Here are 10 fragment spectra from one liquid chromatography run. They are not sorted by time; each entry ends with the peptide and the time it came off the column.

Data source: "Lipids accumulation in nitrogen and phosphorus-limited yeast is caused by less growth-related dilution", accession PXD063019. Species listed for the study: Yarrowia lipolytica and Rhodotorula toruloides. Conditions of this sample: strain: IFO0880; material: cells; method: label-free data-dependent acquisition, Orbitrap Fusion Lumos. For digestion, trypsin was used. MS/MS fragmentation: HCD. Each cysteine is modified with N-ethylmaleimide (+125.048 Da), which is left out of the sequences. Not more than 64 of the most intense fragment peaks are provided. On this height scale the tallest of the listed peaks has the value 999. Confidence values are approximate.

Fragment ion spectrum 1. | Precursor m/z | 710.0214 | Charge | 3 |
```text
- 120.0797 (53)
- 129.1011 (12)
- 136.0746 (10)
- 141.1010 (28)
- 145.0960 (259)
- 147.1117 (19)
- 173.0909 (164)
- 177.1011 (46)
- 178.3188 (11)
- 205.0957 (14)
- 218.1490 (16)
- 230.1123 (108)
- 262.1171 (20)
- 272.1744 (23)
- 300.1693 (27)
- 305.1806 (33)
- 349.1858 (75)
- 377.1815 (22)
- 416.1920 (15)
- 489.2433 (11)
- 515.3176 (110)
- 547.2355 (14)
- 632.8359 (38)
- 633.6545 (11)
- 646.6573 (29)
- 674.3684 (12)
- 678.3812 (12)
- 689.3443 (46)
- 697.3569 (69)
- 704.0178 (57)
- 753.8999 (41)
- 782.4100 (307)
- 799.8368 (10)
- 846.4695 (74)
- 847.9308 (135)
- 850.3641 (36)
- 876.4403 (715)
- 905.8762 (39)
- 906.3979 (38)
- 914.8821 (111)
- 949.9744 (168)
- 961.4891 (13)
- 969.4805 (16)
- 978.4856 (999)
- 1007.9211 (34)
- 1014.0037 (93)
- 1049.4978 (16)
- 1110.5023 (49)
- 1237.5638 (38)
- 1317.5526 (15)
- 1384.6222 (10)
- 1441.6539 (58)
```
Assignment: TAGFGMGIEFRDPAYPLSAK
Chance of being right: 99%
Fragment ions: 120.0797 is F immonium | 129.1011 is y1-18 | 136.0746 is Y immonium | 145.0960 is a2 | 147.1117 is y1 | 173.0909 is b2 | 177.1011 is GF-28 internal | 205.0957 is GF internal | 218.1490 is y2 | 230.1123 is b3 | 262.1171 is GFG internal | 305.1806 is y3 | 349.1858 is a4 | 377.1815 is b4 | 416.1920 is b5-18 | 515.3176 is y5 | 547.2355 is b6-18 | 632.8359 is y11^2 | 633.6545 is y17^3 | 678.3812 is y6 | 697.3569 is y12^2 | 704.0178 is p-18^3 | 753.8999 is y13^2 | 782.4100 is y14^2 | 846.4695 is y8 | 847.9308 is y15^2 | 876.4403 is y16^2 | 949.9744 is y17^2 | 961.4891 is y9 | 969.4805 is y18-18^2 | 978.4856 is y18^2 | 1014.0037 is y19^2
tR = 73.9 min

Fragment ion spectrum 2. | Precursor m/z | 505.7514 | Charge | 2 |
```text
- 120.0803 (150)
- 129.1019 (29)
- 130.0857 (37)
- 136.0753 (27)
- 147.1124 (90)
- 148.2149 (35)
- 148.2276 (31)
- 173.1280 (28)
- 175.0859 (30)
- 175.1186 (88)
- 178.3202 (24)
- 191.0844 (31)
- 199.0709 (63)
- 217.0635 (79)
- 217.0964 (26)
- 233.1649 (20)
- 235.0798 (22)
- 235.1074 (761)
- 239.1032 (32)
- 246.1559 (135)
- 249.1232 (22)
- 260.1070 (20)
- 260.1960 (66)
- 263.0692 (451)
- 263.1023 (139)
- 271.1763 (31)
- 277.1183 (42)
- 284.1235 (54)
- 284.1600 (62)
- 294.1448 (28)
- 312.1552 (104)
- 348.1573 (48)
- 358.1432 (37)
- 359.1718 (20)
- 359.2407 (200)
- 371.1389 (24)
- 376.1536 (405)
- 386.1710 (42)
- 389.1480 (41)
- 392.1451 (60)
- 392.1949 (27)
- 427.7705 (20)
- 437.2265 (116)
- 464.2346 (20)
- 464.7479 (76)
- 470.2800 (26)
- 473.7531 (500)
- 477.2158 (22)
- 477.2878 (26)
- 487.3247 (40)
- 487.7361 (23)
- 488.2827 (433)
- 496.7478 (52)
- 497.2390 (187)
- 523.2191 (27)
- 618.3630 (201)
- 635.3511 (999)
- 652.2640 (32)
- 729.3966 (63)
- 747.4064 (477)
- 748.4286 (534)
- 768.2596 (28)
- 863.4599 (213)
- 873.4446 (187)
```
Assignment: M[Oxidation]DLFEIAR
Chance of being right: 99%
Fragment ions: 120.0803 is F immonium | 175.1186 is y1 | 199.0709 is b2-64 | 246.1559 is y2 | 249.1232 is FE-28 internal | 263.0692 is b2 | 277.1183 is FE internal | 312.1552 is b3-64 | 348.1573 is a3 | 358.1432 is b3-18 | 359.2407 is y3 | 376.1536 is b3 | 473.7531 is p-64^2 | 488.2827 is y4 | 496.7478 is p-18^2 | 497.2390 is p-17^2 | 523.2191 is b4 | 635.3511 is y5 | 652.2640 is b5 | 748.4286 is y6 | 863.4599 is y7
Probable co-eluting peptide: DFEMQVLK, charge 2, m/z 505.25; its peaks: 147.1124 is y1 | 260.1960 is y2 | 263.1023 is b2 | 392.1451 is b3 | 487.3247 is y4 | 618.3630 is y5 | 747.4064 is y6
tR = 61.0 min

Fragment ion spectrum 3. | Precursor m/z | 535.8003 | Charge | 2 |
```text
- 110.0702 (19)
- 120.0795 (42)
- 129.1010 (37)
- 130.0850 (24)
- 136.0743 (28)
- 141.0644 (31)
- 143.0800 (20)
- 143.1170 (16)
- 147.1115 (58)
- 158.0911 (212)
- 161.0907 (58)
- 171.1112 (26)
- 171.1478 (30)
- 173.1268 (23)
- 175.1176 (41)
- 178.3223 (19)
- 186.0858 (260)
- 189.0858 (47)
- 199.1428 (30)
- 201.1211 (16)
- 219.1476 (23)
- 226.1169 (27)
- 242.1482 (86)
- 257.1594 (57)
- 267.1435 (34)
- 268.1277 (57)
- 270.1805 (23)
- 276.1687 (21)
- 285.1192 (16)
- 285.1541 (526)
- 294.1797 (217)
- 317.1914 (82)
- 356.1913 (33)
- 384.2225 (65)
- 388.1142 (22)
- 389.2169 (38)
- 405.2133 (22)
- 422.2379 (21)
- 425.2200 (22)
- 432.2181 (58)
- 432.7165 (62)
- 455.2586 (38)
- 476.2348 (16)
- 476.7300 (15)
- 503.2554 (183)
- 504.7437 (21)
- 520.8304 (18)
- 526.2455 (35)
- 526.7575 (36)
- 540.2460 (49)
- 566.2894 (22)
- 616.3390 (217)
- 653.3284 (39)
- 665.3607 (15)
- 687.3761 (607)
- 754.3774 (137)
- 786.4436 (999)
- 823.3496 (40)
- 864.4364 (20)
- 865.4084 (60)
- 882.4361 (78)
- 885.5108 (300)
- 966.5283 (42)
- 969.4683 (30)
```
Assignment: NAVVALADAAR
Chance of being right: 99%
Fragment ions: 143.0800 is AA internal | 143.1170 is AV-28 internal | 158.0911 is a2 | 171.1112 is AV internal | 171.1478 is VV-28 internal | 175.1176 is y1 | 186.0858 is b2 | 199.1428 is VV internal | 257.1594 is a3 | 267.1435 is b3-18 | 268.1277 is b3-17 | 270.1805 is AVV internal | 285.1541 is b3 | 317.1914 is y3 | 384.2225 is b4 | 432.2181 is y4 | 455.2586 is b5 | 503.2554 is y5 | 616.3390 is y6 | 687.3761 is y7 | 786.4436 is y8 | 885.5108 is y9
Probable co-eluting peptide: TSQTIDMFK, charge 2, m/z 535.76; its peaks: 147.1115 is y1 | 189.0858 is b2 | 294.1797 is y2 | 425.2200 is y3 | 540.2460 is y4 | 653.3284 is y5 | 754.3774 is y6 | 882.4361 is y7 | 969.4683 is y8
tR = 47.4 min

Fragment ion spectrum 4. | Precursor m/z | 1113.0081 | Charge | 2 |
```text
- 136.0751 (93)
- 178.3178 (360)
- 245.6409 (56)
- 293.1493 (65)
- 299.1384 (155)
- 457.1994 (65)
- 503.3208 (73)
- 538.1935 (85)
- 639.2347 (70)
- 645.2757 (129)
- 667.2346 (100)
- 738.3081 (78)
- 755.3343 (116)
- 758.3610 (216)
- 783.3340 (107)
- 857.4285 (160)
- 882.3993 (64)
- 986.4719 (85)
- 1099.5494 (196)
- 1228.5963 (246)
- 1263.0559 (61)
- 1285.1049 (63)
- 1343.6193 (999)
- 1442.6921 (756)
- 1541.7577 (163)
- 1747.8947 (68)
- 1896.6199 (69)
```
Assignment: YYGGNEVVDELEVLCQNR
Chance of being right: 99%
Fragment ions: 136.0751 is Y immonium | 299.1384 is a2 | 538.1935 is b5-17 | 645.2757 is y4 | 667.2346 is b6-17 | 755.3343 is a7 | 758.3610 is y5 | 783.3340 is b7 | 857.4285 is y6 | 882.3993 is b8 | 986.4719 is y7 | 1099.5494 is y8 | 1228.5963 is y9 | 1343.6193 is y10 | 1442.6921 is y11 | 1541.7577 is y12
tR = 76.9 min

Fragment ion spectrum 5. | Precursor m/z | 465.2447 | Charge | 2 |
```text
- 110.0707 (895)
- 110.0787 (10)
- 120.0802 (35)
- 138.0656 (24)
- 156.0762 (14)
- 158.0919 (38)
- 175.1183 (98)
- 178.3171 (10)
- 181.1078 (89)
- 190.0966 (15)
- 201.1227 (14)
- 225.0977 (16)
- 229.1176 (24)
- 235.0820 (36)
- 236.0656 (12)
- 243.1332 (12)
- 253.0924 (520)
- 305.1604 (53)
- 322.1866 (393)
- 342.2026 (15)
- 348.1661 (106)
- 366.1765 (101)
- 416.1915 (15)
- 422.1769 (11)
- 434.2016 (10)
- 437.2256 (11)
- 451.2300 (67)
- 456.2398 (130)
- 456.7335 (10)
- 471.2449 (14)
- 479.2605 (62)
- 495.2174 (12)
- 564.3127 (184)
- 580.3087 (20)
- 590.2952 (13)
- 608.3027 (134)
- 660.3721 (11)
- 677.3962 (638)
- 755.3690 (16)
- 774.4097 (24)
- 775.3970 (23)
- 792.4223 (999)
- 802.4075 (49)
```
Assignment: HDLLEFR
Chance of being right: 99%
Fragment ions: 110.0707 is H immonium | 120.0802 is F immonium | 158.0919 is y1-17 | 175.1183 is y1 | 201.1227 is DL-28 internal | 225.0977 is a2 | 229.1176 is DL internal | 235.0820 is b2-18 | 243.1332 is LE internal | 253.0924 is b2 | 305.1604 is y2-17 | 322.1866 is y2 | 342.2026 is DLL internal | 348.1661 is b3-18 | 366.1765 is b3 | 434.2016 is y3-17 | 451.2300 is y3 | 456.2398 is p-18^2 | 456.7335 is p-17^2 | 471.2449 is DLLE internal | 479.2605 is b4 | 564.3127 is y4 | 580.3087 is a5 | 590.2952 is b5-18 | 608.3027 is b5 | 660.3721 is y5-17 | 677.3962 is y5 | 755.3690 is b6 | 774.4097 is y6-18 | 775.3970 is y6-17 | 792.4223 is y6
tR = 49.7 min

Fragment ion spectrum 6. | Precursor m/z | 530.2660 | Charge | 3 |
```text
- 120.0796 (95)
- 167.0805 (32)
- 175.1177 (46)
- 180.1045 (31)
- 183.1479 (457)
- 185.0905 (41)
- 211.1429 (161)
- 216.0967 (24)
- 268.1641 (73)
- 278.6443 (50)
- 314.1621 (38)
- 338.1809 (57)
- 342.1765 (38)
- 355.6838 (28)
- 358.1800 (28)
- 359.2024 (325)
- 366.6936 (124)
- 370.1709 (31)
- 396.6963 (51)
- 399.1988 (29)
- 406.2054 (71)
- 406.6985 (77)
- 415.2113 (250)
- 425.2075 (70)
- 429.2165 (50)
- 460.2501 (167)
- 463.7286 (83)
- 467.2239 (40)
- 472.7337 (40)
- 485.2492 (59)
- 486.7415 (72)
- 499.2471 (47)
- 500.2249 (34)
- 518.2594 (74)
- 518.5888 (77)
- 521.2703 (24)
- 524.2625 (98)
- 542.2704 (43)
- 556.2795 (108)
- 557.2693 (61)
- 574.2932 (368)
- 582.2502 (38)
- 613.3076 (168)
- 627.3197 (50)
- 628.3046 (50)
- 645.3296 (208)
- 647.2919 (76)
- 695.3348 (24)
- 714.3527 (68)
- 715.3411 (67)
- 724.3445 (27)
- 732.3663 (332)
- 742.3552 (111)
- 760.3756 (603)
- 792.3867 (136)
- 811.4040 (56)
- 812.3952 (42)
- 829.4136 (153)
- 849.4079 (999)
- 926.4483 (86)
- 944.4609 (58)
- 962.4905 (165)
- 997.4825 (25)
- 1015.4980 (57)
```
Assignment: LGSHFAFPSANTPSR
Chance of being right: 99%
Fragment ions: 120.0796 is F immonium | 167.0805 is PS-18 internal | 175.1177 is y1 | 180.1045 is y3^2 | 185.0905 is PS internal | 216.0967 is NT internal | 278.6443 is y5-18^2 | 314.1621 is y6-18^2 | 342.1765 is y3-17 | 359.2024 is y3 | 370.1709 is PSAN internal | 406.2054 is y8-18^2 | 406.6985 is y8-17^2 | 415.2113 is y8^2 | 429.2165 is b8^2 | 460.2501 is y4 | 463.7286 is b9-18^2 | 472.7337 is b9^2 | 499.2471 is b10-18^2 | 524.2625 is y10^2 | 542.2704 is b5 | 556.2795 is y5-18 | 557.2693 is y5-17 | 574.2932 is y5 | 613.3076 is b6 | 627.3197 is y6-18 | 628.3046 is y6-17 | 645.3296 is y6 | 714.3527 is y7-18 | 715.3411 is y7-17 | 732.3663 is y7 | 760.3756 is b7 | 811.4040 is y8-18 | 812.3952 is y8-17 | 829.4136 is y8 | 926.4483 is b9-18 | 944.4609 is b9 | 997.4825 is b10-18 | 1015.4980 is b10
tR = 46.9 min

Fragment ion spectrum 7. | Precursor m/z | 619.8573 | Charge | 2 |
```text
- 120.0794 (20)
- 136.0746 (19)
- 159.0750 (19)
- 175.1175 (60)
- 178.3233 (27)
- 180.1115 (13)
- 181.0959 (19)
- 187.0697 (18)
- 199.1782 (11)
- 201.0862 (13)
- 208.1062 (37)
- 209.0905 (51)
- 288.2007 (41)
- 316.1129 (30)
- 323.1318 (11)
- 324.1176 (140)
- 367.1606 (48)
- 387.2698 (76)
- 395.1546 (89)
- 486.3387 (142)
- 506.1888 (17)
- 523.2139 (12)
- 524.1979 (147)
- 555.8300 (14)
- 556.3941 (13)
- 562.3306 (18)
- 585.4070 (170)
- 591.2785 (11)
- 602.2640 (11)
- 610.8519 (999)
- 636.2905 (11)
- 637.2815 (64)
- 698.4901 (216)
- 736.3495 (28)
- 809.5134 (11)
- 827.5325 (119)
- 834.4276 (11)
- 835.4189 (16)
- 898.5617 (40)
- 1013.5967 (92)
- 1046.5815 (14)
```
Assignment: QPDAELVVVLR
Chance of being right: 99%
Fragment ions: 159.0750 is DA-28 internal | 175.1175 is y1 | 187.0697 is DA internal | 201.0862 is AE internal | 208.1062 is b2-18 | 209.0905 is b2-17 | 288.2007 is y2 | 316.1129 is DAE internal | 323.1318 is b3-18 | 324.1176 is b3-17 | 387.2698 is y3 | 395.1546 is b4-17 | 486.3387 is y4 | 523.2139 is b5-18 | 524.1979 is b5-17 | 555.8300 is y10^2 | 585.4070 is y5 | 610.8519 is p-18^2 | 636.2905 is b6-18 | 637.2815 is b6-17 | 698.4901 is y6 | 736.3495 is b7-17 | 827.5325 is y7 | 834.4276 is b8-18 | 835.4189 is b8-17 | 898.5617 is y8 | 1013.5967 is y9 | 1046.5815 is b10-18
tR = 67.1 min

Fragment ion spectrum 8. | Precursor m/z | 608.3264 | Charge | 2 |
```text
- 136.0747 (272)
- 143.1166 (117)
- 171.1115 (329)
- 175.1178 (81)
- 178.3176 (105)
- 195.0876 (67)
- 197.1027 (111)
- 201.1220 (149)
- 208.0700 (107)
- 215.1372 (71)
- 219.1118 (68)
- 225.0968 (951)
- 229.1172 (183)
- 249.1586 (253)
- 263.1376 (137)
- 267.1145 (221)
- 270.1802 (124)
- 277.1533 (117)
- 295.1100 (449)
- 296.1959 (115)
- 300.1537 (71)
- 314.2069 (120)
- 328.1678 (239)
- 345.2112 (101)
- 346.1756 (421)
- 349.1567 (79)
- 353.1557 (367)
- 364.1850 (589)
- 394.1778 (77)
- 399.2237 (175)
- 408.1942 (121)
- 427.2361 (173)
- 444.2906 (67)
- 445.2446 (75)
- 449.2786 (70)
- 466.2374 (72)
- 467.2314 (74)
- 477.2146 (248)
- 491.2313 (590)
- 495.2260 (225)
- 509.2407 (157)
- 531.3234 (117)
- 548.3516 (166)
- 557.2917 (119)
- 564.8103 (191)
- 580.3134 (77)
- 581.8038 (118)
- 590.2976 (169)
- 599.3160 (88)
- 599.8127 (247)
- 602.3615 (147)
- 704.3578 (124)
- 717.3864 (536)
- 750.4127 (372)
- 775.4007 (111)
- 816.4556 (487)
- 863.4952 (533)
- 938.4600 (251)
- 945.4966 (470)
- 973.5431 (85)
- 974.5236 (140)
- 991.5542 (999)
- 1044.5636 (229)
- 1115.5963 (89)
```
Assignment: SHQISDLLFR
Chance of being right: 99%
Fragment ions: 175.1178 is y1 | 197.1027 is a2 | 225.0968 is b2 | 353.1557 is b3 | 466.2374 is b4 | 531.3234 is y4-17 | 548.3516 is y4 | 564.8103 is y9^2 | 599.3160 is p-18^2 | 599.8127 is p-17^2 | 750.4127 is y6 | 863.4952 is y7 | 973.5431 is y8-18 | 974.5236 is y8-17 | 991.5542 is y8
Probable co-eluting peptide: VAVEVDASGLVR, charge 2, m/z 607.84; its peaks: 171.1115 is b2 | 270.1802 is b3 | 399.2237 is b4 | 444.2906 is y4 | 602.3615 is y6 | 717.3864 is y7 | 816.4556 is y8 | 945.4966 is y9 | 1044.5636 is y10 | 1115.5963 is y11
tR = 59.7 min

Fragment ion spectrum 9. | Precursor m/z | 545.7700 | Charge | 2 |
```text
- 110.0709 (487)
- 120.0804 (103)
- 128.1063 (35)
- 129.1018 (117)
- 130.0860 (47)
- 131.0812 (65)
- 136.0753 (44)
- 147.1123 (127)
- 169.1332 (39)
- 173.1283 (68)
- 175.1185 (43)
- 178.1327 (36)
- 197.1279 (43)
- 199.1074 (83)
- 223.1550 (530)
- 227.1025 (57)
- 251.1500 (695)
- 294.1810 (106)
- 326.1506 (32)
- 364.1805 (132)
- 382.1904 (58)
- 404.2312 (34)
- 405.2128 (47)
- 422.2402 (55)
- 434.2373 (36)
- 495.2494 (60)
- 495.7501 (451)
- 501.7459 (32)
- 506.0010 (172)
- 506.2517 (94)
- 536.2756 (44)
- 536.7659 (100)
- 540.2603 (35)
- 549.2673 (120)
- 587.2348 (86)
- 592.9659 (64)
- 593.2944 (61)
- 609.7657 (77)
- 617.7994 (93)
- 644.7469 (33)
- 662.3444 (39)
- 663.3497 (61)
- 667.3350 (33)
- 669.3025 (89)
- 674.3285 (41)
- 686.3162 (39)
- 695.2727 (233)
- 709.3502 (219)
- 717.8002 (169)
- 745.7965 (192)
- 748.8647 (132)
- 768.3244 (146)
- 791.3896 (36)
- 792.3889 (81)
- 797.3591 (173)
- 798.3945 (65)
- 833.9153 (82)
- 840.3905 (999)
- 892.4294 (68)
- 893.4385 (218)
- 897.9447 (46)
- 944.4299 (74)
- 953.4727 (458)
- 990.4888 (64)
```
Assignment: HLMGTEQFK
Chance of being right: 99%
Fragment ions: 110.0709 is H immonium | 120.0804 is F immonium | 129.1018 is y1-18 | 130.0860 is y1-17 | 147.1123 is y1 | 223.1550 is a2 | 251.1500 is b2 | 294.1810 is y2 | 326.1506 is b6-18^2 | 364.1805 is b3-18 | 382.1904 is b3 | 404.2312 is y3-18 | 405.2128 is y3-17 | 422.2402 is y3 | 536.7659 is p-18^2 | 540.2603 is b5 | 669.3025 is b6 | 709.3502 is y6 | 797.3591 is b7 | 840.3905 is y7 | 944.4299 is b8 | 953.4727 is y8
tR = 30.8 min

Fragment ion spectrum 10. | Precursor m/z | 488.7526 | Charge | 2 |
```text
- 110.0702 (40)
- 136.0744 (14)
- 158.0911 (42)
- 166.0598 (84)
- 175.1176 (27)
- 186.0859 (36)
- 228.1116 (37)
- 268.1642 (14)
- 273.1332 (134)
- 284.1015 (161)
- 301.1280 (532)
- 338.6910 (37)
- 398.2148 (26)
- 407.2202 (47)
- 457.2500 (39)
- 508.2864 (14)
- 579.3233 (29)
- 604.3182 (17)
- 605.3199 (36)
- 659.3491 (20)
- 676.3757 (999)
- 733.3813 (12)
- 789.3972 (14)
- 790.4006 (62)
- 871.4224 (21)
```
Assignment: YHPAVYAR
Chance of being right: 99%
Fragment ions: 110.0702 is H immonium | 136.0744 is Y immonium | 158.0911 is y1-17 | 175.1176 is y1 | 268.1642 is PAV internal | 273.1332 is a2 | 301.1280 is b2 | 338.6910 is y6^2 | 407.2202 is y7^2 | 508.2864 is y4 | 579.3233 is y5 | 659.3491 is y6-17 | 676.3757 is y6
tR = 20.9 min